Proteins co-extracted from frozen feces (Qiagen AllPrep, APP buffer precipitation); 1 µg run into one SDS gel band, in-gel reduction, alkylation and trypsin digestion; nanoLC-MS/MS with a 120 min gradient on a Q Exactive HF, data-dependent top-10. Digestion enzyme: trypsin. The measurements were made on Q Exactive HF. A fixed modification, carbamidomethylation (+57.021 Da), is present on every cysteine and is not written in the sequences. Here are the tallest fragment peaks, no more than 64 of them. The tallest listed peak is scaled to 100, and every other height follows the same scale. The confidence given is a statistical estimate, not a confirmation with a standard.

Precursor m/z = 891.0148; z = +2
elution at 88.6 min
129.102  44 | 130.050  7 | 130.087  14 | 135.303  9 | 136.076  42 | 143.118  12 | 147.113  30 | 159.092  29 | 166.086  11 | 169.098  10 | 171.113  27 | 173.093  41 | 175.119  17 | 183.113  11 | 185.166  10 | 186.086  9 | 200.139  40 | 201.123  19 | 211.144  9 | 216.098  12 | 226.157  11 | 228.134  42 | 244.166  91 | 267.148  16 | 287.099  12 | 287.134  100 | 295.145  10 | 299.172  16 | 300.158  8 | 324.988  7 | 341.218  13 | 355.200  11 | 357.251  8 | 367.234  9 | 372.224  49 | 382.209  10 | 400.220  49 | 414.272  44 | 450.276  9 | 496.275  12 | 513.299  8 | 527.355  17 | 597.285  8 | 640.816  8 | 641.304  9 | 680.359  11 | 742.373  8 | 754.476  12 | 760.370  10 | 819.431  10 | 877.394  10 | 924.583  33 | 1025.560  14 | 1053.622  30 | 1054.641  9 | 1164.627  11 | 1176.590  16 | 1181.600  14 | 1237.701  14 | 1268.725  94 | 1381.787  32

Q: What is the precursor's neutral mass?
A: In daltons, 1780.015, from (m/z − 1.00728) × 2.

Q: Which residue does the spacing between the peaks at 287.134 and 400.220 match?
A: The two peaks differ by 113.086; this matches leucine or isoleucine (L/I), residue mass 113.084.

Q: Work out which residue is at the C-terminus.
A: Lysine [K].

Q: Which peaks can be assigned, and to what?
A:
147.113,y1 +K
244.166,y2 +P
357.251,y3 +L
414.272,y4 +G
527.355,y5 +I
754.476,y7 +NI
924.583,y9 +GL
1053.622,y10 +E
1268.725,y12 +SQ
1381.787,y13 +L
173.093,b2 +TA
287.134,b3 +N
400.220,b4 +L
513.299,b5 +L
129.102,y1-H2O
130.087,y1-NH3
226.157,y2-H2O
382.209,b4-H2O
496.275,b5-NH3
372.224,a4
143.118,GL-CO internal
171.113,GL internal
183.113,LS-H2O internal
186.086,AN internal
200.139,NL-CO internal
201.123,LS internal
211.144,LP internal
216.098,SQ internal
228.134,NL internal
299.172,ANL internal
300.158,EGL internal
341.218,NLL internal

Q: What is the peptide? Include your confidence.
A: TANLLSQEGLNIIGLPK [99%]

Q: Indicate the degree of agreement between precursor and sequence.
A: Theoretical m/z = 891.0120, thus error = +3.1 ppm.

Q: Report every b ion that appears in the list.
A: b2, b3, b4 and b5.

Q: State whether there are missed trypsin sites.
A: There are none.

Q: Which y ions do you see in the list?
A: y1, y2, y3, y4, y5, y7, y9, y10, y12 and y13.